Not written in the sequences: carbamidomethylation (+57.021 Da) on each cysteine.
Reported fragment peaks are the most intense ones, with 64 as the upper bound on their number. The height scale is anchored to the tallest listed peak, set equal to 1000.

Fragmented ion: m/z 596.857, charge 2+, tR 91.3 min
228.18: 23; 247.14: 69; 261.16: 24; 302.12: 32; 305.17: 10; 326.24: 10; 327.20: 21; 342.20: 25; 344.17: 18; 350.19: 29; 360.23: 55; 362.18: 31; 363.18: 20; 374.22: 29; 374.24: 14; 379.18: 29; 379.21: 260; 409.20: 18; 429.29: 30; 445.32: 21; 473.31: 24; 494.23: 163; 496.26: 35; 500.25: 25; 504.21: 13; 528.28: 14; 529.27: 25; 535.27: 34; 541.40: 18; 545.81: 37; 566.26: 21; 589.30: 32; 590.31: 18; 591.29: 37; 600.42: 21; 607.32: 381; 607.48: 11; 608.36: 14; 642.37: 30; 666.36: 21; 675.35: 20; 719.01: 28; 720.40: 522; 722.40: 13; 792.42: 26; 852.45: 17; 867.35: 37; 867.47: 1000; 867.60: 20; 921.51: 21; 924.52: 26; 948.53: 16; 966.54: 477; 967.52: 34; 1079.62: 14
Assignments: 379.21 -> y3, 494.23 -> y4, 607.32 -> y5, 720.40 -> y6, 867.47 -> y7, 966.54 -> y8, 1079.62 -> y9, 326.24 -> b3, 473.31 -> b4, 362.18 -> y3-NH3, 589.30 -> y5-H2O, 948.53 -> y8-H2O, 445.32 -> a4, 247.14 -> internal VF, 342.20 -> internal LID, 360.23 -> internal LVF, 374.24 -> internal FLI
Peptide call: LLVFLIDGFR (99%)
Modified residues: none; Share of listed intensity explained: 78%; Backbone bonds with an ion: 7 of 9; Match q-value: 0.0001; Precursor neutral mass: 1191.699 Da; Order not shown by the fragments: G8-R10

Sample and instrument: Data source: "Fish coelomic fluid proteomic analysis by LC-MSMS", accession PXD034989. The peptides come from proteins digested with trypsin. MS/MS acquired on timsTOF Pro.